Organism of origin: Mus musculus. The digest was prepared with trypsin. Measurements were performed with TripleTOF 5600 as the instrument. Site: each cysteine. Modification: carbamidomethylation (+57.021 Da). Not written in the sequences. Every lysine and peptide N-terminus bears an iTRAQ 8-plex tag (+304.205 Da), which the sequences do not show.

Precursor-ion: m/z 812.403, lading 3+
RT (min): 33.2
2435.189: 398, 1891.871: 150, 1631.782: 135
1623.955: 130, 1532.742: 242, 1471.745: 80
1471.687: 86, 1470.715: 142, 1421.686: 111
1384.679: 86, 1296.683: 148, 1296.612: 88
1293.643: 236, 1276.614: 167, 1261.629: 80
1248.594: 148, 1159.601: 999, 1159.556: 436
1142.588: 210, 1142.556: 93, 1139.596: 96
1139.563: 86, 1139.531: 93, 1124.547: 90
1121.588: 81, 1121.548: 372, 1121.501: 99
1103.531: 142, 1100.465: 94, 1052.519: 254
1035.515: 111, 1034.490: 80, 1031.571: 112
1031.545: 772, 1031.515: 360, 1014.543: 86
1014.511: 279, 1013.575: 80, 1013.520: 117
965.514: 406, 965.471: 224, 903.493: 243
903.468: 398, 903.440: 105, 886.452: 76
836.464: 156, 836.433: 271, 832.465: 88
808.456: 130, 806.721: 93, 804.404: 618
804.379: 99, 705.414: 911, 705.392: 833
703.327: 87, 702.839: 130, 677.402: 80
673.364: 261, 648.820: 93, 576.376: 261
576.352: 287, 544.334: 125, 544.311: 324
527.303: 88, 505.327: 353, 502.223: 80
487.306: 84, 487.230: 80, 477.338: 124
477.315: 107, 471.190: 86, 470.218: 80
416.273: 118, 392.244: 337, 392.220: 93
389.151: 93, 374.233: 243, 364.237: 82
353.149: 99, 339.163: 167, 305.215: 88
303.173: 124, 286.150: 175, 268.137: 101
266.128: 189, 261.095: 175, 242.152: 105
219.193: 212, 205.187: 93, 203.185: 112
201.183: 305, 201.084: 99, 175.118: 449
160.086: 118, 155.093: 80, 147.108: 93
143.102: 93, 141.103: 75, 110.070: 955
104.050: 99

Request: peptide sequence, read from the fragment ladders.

The precursor is at m/z 812.403, its charge is 3+, and its neutral mass is 2434.187 Da.

y ladder, starting at 19.018 for water plus a proton, read from the C-terminus:
y1 175.118: +156.100 = R
y2 303.173: +128.055 = Q
y4 544.311: +241.138 = a gap that fits L/I + Q (order open)
y5 673.364: +129.053 = E
y6 804.404: +131.040 = M
y7 903.468: +99.064 = V
y8 1031.545: +128.077 = Q
y9 1159.601: +128.056 = Q
y? 1470.715: +311.114 = a gap, not read here
Taking the last y ion from MH+ leaves 964.48 = a gap, not read here

Beginning at a proton (1.007), read the b ions from the N-terminus:
b1 392.244: +391.237 = S with the terminal +304.21
b2 505.327: +113.083 = L/I
b3 576.376: +71.049 = A
b4 705.414: +129.038 = E
b5 836.464: +131.050 = M
b7 1052.519: +216.055 = a gap that fits D + T, or E + S (order open)
b8 1139.563: +87.044 = S
b9 1276.614: +137.051 = H
b11 1532.742: +256.128 = a mass that would fit Q + Q

Given the precursor mass, the b ion at 836.464 and the y ion at 1470.715 break bonds that are 129.02 apart: E
Given the precursor mass, the b ion at 1052.519 and the y ion at 1470.715 break bonds that are 87.03 apart: S

These steps get as far as SLAEMESSHQQVME{241.138}QR, leaving the gaps open. Read L as L or I.

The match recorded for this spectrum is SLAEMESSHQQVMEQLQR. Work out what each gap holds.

QL weighs 241.143, for the gap of 241.138.
Calculated mass 2434.189 Da; observed 2434.187 Da.

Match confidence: 99%
Peak annotations: 110.070 imm H, 175.118 y1+, 242.152 internal QL, 286.150 y2-NH3+, 303.173 y2+, 305.215 tag ion, 389.151 internal MEQ, 392.244 b1+, 477.338 a2+, 487.230 internal QQVM, 505.327 b2+, 527.303 y4-NH3+, 544.311 y4+, 576.376 b3+, 648.820 y10++, 673.364 y5+, 702.839 b10++, 705.414 b4+, 804.404 y6+, 806.721 prec-NH3+++, 808.456 a5+, 836.464 b5+, 886.452 y7-NH3+, 903.468 y7+, 1013.520 y8-H2O+, 1014.511 y8-NH3+, 1031.545 y8+, 1052.519 b7+, 1121.548 b8-H2O+, 1139.563 b8+, 1142.556 y9-NH3+, 1159.601 y9+, 1276.614 b9+, 1470.715 y12+, 1532.742 b11+, 1631.782 b12+, 1891.871 b14+, 2435.189 prec+